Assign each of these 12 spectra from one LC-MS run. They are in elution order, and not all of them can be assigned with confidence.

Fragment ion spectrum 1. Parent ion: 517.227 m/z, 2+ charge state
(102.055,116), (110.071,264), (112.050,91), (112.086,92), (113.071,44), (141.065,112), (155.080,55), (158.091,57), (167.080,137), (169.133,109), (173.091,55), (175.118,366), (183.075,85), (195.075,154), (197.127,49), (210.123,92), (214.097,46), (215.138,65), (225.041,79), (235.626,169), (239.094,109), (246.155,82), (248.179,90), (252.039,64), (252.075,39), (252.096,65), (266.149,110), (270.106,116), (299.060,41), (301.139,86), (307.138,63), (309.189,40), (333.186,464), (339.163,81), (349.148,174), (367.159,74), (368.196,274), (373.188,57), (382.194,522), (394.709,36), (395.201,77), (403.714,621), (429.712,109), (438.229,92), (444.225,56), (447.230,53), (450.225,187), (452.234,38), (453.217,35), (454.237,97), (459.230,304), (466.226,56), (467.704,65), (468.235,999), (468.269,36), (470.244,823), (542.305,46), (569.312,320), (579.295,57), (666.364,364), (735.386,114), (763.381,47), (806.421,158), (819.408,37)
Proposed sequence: [Acetyl]-SAS[Phospho]PVHSAR, probability 99%
PTMs: acetylation on the N-terminus and phosphorylation on S3
Fragment annotation: 102.055 [a1], 110.071 [imm H], 112.086 [imm R-NH3], 158.091 [y1-NH3], 169.133 [internal PV-CO], 173.091 [a2], 175.118 [y1], 183.075 [b2-H2O], 197.127 [internal PV], 235.626 [y4++], 246.155 [y2], 270.106 [b3-H3PO4], 333.186 [y3], 367.159 [b4-H3PO4], 368.196 [y7-H3PO4++], 395.201 [internal VHSA], 403.714 [y8-H3PO4++], 452.234 [y4-H2O], 453.217 [y4-NH3], 466.226 [b5-H3PO4], 468.235 [precursor-H3PO4++], 470.244 [y4], 569.312 [y5], 666.364 [y6], 735.386 [y7-H3PO4], 806.421 [y8-H3PO4]

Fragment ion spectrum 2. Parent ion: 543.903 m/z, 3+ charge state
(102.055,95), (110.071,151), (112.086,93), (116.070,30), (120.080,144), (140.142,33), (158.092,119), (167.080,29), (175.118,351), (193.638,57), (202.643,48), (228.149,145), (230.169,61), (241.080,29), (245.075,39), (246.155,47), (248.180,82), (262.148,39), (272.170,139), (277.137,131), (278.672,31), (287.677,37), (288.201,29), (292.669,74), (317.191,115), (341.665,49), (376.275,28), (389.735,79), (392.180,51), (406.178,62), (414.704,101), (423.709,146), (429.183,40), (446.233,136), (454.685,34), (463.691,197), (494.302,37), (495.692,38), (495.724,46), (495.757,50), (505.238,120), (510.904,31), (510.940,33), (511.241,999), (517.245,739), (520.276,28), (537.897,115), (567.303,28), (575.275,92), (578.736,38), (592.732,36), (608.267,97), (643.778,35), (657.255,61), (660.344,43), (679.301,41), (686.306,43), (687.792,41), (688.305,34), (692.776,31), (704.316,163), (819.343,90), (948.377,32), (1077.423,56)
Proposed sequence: [TMT6plex]-RS[Phospho]EEDEEEAAR, probability 99%
PTMs: a TMT 6/10/11-plex tag on the N-terminus and phosphorylation on S2
Fragment annotation: 102.055 [imm E], 112.086 [imm R-NH3], 158.092 [y1-NH3], 175.118 [y1], 193.638 [b1++], 228.149 [b2-H3PO4++], 230.169 [cleaved tag], 245.075 [internal ED], 246.155 [y2], 277.137 [b2++], 292.669 [b3-H3PO4++], 317.191 [y3], 406.178 [b4++], 414.704 [b5-H3PO4++], 446.233 [y4], 454.685 [b5-H2O++], 463.691 [b5++], 511.241 [precursor-H3PO4+++], 537.897 [precursor-H2O+++], 575.275 [y5], 592.732 [b7++], 608.267 [b8-H3PO4++], 643.778 [b9-H3PO4++], 657.255 [b8++], 679.301 [b10-H3PO4++], 686.306 [y6-H2O], 692.776 [b9++], 704.316 [y6], 819.343 [y7], 948.377 [y8], 1077.423 [y9]

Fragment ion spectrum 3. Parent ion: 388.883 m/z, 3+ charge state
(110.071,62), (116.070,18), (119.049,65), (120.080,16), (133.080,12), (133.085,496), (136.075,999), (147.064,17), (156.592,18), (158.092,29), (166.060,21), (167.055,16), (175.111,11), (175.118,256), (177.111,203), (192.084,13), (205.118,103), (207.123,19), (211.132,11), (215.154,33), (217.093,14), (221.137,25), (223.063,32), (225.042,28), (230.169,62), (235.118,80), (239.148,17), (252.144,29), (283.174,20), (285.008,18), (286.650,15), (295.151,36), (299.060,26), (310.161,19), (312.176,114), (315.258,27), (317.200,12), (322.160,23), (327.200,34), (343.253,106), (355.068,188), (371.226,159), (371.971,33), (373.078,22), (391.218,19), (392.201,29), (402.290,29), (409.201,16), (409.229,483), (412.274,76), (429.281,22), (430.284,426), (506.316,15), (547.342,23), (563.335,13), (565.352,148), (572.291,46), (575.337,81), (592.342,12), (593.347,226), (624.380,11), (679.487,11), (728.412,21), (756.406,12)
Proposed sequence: [TMT6plex]-LSYYPHR, probability 99%
PTMs: a TMT 6/10/11-plex tag on the N-terminus
Fragment annotation: 110.071 [imm H], 136.075 [imm Y], 156.592 [y2++], 158.092 [y1-NH3], 175.118 [y1], 205.118 [y3++], 207.123 [internal PH-CO], 230.169 [cleaved tag], 235.118 [internal PH], 286.650 [y4++], 295.151 [y2-NH3], 312.176 [y2], 315.258 [a1], 343.253 [b1], 391.218 [y3-H2O], 392.201 [y3-NH3], 402.290 [a2], 409.229 [y3], 412.274 [b2-H2O], 430.284 [b2], 565.352 [a3], 572.291 [y4], 575.337 [b3-H2O], 593.347 [b3], 728.412 [a4], 756.406 [b4]

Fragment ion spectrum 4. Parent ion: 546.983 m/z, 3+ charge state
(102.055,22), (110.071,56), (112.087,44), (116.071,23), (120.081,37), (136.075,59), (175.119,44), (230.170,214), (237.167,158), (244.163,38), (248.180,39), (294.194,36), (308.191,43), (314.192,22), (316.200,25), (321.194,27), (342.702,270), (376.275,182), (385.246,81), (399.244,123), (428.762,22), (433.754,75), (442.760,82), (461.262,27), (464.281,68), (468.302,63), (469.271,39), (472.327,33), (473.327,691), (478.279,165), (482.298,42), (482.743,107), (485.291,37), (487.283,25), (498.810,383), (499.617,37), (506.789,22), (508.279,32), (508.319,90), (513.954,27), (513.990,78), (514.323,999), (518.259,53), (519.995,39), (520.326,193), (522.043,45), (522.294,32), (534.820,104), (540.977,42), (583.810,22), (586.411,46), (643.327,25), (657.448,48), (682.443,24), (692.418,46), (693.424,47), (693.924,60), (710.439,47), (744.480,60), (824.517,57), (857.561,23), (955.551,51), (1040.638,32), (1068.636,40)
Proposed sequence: [TMT6plex]-RTQS[Phospho]LSALPK[TMT6plex], probability 99%
PTMs: a TMT 6/10/11-plex tag on the N-terminus, phosphorylation on S4 and a TMT 6/10/11-plex tag on K10
Fragment annotation: 112.087 [imm R-NH3], 230.170 [cleaved tag], 237.167 [y2++], 244.163 [b2++], 308.191 [b3++], 342.702 [b4-H3PO4++], 376.275 [y1], 385.246 [internal LSAL], 399.244 [b5-H3PO4++], 442.760 [b6-H3PO4++], 473.327 [y2], 478.279 [b7-H3PO4++], 482.743 [b6-H2O++], 514.323 [precursor-H3PO4+++], 518.259 [b7-H2O++], 534.820 [b8-H3PO4++], 540.977 [precursor-H2O+++], 583.810 [b8++], 586.411 [y3], 657.448 [y4], 744.480 [y5], 857.561 [y6], 955.551 [b7-H3PO4], 1068.636 [b8-H3PO4]

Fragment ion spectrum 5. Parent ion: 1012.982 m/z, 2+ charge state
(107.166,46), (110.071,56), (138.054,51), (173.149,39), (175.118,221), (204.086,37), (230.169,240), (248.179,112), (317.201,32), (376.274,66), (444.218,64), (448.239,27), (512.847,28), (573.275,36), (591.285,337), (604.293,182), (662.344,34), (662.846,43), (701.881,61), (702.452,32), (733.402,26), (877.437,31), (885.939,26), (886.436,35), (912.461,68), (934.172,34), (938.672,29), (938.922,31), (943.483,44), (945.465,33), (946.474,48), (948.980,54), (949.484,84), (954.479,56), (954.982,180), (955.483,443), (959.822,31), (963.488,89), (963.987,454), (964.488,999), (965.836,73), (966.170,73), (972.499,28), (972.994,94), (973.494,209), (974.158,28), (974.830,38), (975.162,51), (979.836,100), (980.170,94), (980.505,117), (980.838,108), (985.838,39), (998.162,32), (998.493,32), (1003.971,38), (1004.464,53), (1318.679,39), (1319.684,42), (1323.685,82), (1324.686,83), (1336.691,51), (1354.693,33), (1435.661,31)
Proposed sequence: [TMT6plex]-SMSS[Phospho]PK[TMT6plex]YDFPGDR, probability 85%; else [TMT6plex]-SMS[Phospho]SPK[TMT6plex]YDFPGDR, probability 15%
PTMs: a TMT 6/10/11-plex tag on the N-terminus, phosphorylation on S4 and a TMT 6/10/11-plex tag on K6
Fragment annotation for the leading candidate: 175.118 [y1], 230.169 [cleaved tag], 317.201 [b1], 444.218 [y4], 448.239 [b2], 573.275 [y5-H2O], 591.285 [y5], 604.293 [b4-H3PO4], 662.344 [y9++], 662.846 [y9++ isotope], 733.402 [internal PK[TMT6plex]YD], 963.987 [precursor-H3PO4++], 964.488 [precursor-H3PO4++ isotope], 1003.971 [precursor-H2O++], 1004.464 [precursor-NH3++], 1323.685 [y9], 1324.686 [y9 isotope], 1336.691 [b8-H3PO4]

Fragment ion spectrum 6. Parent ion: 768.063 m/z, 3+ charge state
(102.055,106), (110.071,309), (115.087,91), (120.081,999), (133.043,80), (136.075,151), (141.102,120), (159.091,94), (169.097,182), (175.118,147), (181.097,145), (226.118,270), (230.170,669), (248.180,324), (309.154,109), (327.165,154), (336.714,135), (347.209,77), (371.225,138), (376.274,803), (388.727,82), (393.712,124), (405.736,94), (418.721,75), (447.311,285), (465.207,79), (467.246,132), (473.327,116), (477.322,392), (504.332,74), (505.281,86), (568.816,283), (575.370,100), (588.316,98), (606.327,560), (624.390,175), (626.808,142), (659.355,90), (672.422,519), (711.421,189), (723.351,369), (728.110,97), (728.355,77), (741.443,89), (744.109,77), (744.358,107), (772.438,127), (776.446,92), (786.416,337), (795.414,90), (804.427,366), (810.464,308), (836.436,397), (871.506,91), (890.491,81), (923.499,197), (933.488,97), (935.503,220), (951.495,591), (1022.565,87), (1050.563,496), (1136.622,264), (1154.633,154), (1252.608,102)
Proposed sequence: [TMT6plex]-SSTTPTFVPAGTSS[Phospho]PQAK[TMT6plex], probability 95%
PTMs: a TMT 6/10/11-plex tag on the N-terminus, phosphorylation on S14 and a TMT 6/10/11-plex tag on K18
Fragment annotation: 120.081 [imm F], 141.102 [internal PA-CO], 169.097 [internal PA], 226.118 [internal PQ], 230.170 [cleaved tag], 327.165 [internal PAGT], 336.714 [y4++], 371.225 [y5-H3PO4++], 376.274 [y1], 447.311 [y2], 505.281 [b3], 575.370 [y3], 588.316 [b4-H2O], 606.327 [b4], 626.808 [y10++], 672.422 [y4], 741.443 [y5-H3PO4], 786.416 [b6-H2O], 804.427 [b6], 923.499 [a7], 933.488 [b7-H2O], 951.495 [b7], 1022.565 [a8], 1050.563 [b8], 1154.633 [y10-H3PO4], 1252.608 [y10]

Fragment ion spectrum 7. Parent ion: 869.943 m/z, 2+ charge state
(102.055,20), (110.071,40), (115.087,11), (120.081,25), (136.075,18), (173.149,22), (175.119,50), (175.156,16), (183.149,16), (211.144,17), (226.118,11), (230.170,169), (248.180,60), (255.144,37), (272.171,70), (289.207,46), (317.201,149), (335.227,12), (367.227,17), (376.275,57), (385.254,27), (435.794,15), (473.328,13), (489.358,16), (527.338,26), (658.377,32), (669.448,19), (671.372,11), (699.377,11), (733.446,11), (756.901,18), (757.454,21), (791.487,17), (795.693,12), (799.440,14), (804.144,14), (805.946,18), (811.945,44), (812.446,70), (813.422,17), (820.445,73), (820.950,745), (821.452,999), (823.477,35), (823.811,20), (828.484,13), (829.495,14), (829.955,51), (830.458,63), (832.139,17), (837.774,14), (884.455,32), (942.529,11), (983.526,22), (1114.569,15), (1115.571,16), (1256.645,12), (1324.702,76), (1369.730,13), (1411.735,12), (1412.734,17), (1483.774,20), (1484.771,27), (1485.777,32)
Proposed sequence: [TMT6plex]-SPLMVANS[Phospho]TGSLPR, probability 40%; else [TMT6plex]-SPLMVANSTGS[Phospho]LPR, probability 40%; else [TMT6plex]-SPLMVANST[Phospho]GSLPR, probability 20%
Fragment annotation for the leading candidate: 175.119 [y1], 230.170 [cleaved tag], 255.144 [y2-NH3], 272.171 [y2], 289.207 [a1], 317.201 [b1], 385.254 [y3], 527.338 [b3], 658.377 [b4], 699.377 [y7-H3PO4], 813.422 [y8-H3PO4], 820.950 [precursor-H3PO4++], 821.452 [precursor-H3PO4++ isotope], 828.484 [b6], 829.495 [b6 isotope], 884.455 [y9-H3PO4], 942.529 [b7], 983.526 [y10-H3PO4], 1114.569 [y11-H3PO4], 1115.571 [y11-H3PO4 isotope], 1256.645 [b11-H3PO4], 1324.702 [y13-H3PO4], 1369.730 [b12-H3PO4]

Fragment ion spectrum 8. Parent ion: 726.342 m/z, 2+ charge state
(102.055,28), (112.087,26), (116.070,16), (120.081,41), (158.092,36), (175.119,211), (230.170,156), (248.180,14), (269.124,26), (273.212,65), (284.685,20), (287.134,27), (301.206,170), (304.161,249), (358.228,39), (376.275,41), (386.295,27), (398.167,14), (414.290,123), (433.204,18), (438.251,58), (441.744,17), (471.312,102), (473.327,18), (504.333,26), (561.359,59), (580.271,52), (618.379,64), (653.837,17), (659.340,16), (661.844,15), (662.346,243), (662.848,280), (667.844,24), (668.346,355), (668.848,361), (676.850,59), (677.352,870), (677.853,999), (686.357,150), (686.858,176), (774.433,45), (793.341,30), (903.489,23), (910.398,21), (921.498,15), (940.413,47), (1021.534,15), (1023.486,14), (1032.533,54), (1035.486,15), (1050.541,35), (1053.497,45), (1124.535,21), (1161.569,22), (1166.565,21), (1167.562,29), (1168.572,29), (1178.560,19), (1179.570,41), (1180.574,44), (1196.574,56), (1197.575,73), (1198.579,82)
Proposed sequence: [TMT6plex]-ALFGSS[Phospho]FEER, probability 65%; else [TMT6plex]-ALFGS[Phospho]SFEER, probability 35%
Fragment annotation for the leading candidate: 102.055 [imm E], 112.087 [imm R-NH3], 120.081 [imm F], 158.092 [y1-NH3], 175.119 [y1], 230.170 [cleaved tag], 273.212 [a1], 287.134 [y2-NH3], 301.206 [b1], 304.161 [y2], 386.295 [a2], 414.290 [b2], 433.204 [y3], 561.359 [b3], 580.271 [y4], 618.379 [b4], 677.352 [precursor-H3PO4++], 677.853 [precursor-H3PO4++ isotope], 774.433 [b6-H3PO4], 793.341 [y7-H3PO4], 921.498 [b7-H3PO4], 940.413 [y8-H3PO4], 1050.541 [b8-H3PO4], 1053.497 [y9-H3PO4]

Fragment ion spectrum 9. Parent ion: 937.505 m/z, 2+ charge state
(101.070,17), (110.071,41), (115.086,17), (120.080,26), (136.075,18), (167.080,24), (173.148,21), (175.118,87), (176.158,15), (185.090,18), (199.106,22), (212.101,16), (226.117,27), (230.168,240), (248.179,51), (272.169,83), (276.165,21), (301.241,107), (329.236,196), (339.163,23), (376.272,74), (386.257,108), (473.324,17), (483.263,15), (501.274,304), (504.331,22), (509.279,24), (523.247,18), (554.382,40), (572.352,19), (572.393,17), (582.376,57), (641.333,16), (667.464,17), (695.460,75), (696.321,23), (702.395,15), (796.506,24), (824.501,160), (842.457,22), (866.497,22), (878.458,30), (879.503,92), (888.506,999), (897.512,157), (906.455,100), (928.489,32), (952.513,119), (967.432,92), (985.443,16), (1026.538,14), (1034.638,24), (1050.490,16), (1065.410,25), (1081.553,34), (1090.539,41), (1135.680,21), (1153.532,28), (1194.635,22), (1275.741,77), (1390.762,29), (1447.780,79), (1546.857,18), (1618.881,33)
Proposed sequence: [TMT6plex]-VGPVLEPLTAS[Phospho]PQTR, probability 99%
PTMs: a TMT 6/10/11-plex tag on the N-terminus and phosphorylation on S11
Fragment annotation: 101.070 [imm Q], 175.118 [y1], 226.117 [internal PQ], 230.168 [cleaved tag], 276.165 [y2], 301.241 [a1], 329.236 [b1], 386.257 [b2], 483.263 [y4-H2O], 501.274 [y4], 554.382 [a4], 582.376 [b4], 641.333 [y6-H3PO4], 667.464 [a5], 695.460 [b5], 796.506 [a6], 824.501 [b6], 888.506 [precursor-H3PO4++], 928.489 [precursor-H2O++], 952.513 [y9-H3PO4], 1034.638 [b8], 1050.490 [y9], 1081.553 [y10-H3PO4], 1135.680 [b9], 1194.635 [y11-H3PO4], 1275.741 [b11-H3PO4], 1390.762 [y13-H3PO4], 1447.780 [y14-H3PO4]

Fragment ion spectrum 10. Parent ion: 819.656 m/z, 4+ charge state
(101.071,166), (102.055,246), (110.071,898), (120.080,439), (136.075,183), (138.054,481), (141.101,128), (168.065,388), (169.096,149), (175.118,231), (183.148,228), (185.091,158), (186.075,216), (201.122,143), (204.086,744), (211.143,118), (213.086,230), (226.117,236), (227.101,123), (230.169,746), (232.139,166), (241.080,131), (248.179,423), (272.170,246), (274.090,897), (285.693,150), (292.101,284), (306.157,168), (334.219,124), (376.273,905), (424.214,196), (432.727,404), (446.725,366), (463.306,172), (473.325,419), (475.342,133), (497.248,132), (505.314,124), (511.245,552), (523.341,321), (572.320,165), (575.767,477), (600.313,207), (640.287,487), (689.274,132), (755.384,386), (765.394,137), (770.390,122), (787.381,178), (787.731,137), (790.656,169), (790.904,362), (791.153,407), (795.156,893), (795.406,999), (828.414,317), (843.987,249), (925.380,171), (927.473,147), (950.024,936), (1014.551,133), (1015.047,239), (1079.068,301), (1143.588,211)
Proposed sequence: [TMT6plex]-GVADS[Phospho]NHEEEPDIFAGIK[TMT6plex]PLEQEGR, probability 90%
PTMs: a TMT 6/10/11-plex tag on the N-terminus, phosphorylation on S5 and a TMT 6/10/11-plex tag on K18
Fragment annotation: 101.071 [imm Q], 102.055 [imm E], 110.071 [imm H], 120.080 [imm F], 175.118 [y1], 230.169 [cleaved tag], 232.139 [y2], 446.725 [b7-H3PO4++], 511.245 [b8-H3PO4++], 572.320 [b4], 575.767 [b9-H3PO4++], 640.287 [b10-H3PO4++], 689.274 [b10++], 755.384 [b6-H3PO4], 795.156 [precursor-H3PO4++++], 795.406 [precursor-H3PO4++++ isotope], 828.414 [y7], 843.987 [y13++], 950.024 [y15++], 1014.551 [y16++], 1015.047 [y16++ isotope], 1079.068 [y17++], 1143.588 [y18++]

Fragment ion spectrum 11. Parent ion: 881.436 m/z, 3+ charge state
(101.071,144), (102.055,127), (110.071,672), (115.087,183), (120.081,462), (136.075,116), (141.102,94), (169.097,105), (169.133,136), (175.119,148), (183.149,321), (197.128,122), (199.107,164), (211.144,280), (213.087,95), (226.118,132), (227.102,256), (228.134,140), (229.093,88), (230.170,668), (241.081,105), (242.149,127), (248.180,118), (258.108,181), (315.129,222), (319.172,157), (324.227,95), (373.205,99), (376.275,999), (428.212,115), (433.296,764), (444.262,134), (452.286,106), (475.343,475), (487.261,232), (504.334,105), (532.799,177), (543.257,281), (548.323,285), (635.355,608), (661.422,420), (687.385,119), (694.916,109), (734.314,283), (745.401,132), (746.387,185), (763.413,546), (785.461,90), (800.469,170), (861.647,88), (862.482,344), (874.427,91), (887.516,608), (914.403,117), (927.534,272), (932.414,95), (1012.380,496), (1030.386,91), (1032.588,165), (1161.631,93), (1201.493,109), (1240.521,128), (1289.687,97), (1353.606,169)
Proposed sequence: [TMT6plex]-EWT[Phospho]TTSGEVLNNNPEWVK[TMT6plex], probability 50%; else [TMT6plex]-EWTT[Phospho]TSGEVLNNNPEWVK[TMT6plex], probability 25%; else [TMT6plex]-EWTTT[Phospho]SGEVLNNNPEWVK[TMT6plex], probability 5%; else [TMT6plex]-EWTTTS[Phospho]GEVLNNNPEWVK[TMT6plex], probability 5%
Fragment annotation for the leading candidate: 102.055 [imm E], 230.170 [cleaved tag], 376.275 [y1], 444.262 [y5++], 475.343 [y2], 661.422 [y3], 887.516 [y5], 1201.493 [b8]

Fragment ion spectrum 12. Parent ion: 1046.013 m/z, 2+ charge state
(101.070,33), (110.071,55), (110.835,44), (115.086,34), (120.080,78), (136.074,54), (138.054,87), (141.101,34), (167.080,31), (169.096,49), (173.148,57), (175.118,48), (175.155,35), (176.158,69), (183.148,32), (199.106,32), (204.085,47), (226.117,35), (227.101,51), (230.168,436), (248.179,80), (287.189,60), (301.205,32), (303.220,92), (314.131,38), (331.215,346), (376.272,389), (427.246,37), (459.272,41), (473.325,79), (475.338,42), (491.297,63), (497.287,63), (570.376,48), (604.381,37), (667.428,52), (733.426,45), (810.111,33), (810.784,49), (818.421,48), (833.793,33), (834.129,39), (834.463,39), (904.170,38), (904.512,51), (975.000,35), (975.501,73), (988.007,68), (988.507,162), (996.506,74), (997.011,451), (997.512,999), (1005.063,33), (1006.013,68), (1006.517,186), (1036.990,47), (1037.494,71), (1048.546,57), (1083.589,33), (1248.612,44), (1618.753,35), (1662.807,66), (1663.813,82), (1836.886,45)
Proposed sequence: [TMT6plex]-TPS[Phospho]FTAEWEEIDK[TMT6plex], probability 75%; else [TMT6plex]-TPSFT[Phospho]AEWEEIDK[TMT6plex], probability 25%
Fragment annotation for the leading candidate: 120.080 [imm F], 230.168 [cleaved tag], 303.220 [a1], 331.215 [b1], 376.272 [y1], 491.297 [y2], 497.287 [b3-H3PO4], 604.381 [y3], 733.426 [y4], 997.011 [precursor-H3PO4++], 997.512 [precursor-H3PO4++ isotope], 1036.990 [precursor-H2O++], 1037.494 [precursor-NH3++], 1048.546 [y6], 1248.612 [y8], 1662.807 [y12-H3PO4], 1663.813 [y12-H3PO4 isotope]

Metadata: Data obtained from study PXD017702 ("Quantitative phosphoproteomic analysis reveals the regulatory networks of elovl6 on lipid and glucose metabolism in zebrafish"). Biological source: Danio rerio. Sample details: material: liver; extract: IMAC phosphopeptide enrichment; tmt mix: wild type and elovl6 knockout livers. Enzyme: trypsin. Spectra from Q Exactive Plus, fragmentation method HCD.